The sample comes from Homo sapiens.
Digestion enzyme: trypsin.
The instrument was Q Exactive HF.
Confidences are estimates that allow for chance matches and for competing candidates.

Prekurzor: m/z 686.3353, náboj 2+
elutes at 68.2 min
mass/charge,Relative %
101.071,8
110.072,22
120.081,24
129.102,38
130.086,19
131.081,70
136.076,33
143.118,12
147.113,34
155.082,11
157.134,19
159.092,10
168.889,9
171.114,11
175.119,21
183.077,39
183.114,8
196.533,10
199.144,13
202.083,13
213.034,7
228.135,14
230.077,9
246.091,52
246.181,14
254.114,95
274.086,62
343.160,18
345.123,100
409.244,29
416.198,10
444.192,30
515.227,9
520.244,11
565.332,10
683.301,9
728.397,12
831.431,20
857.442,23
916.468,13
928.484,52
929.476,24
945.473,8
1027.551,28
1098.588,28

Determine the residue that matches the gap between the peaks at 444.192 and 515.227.
The residue mass of alanine (A) is 71.037, which matches the gap of 71.035.

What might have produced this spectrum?
1) [+26.0157]-SC[+57.0215]AVAEYGVYVK: very likely

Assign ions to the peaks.
345.123 is b3; 274.086 is b2; 246.091 is a2; 928.484 is y8; 129.102 is y1-H2O; 147.113 is y1; 136.076 is imm(Y); 444.192 is b4; 409.244 is y3; 1027.551 is y9; 1098.588 is y10; 857.442 is y7; 130.086 is y1-NH3; 246.181 is y2; 728.397 is y6; 143.118 is int AV-CO; 171.114 is int AV; 416.198 is a4; 565.332 is y5; 515.227 is b5

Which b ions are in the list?
b2, b3, b4 and b5.

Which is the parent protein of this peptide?
Haptoglobin (HP, P00738), residues 380 to 391; it is shared, with other genes numbering 1.

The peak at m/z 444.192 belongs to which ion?
The ion b4 gives the peak at m/z 444.192; it corresponds to the first 4 residues (SCAV), charge 1+.

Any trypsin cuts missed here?
It has none.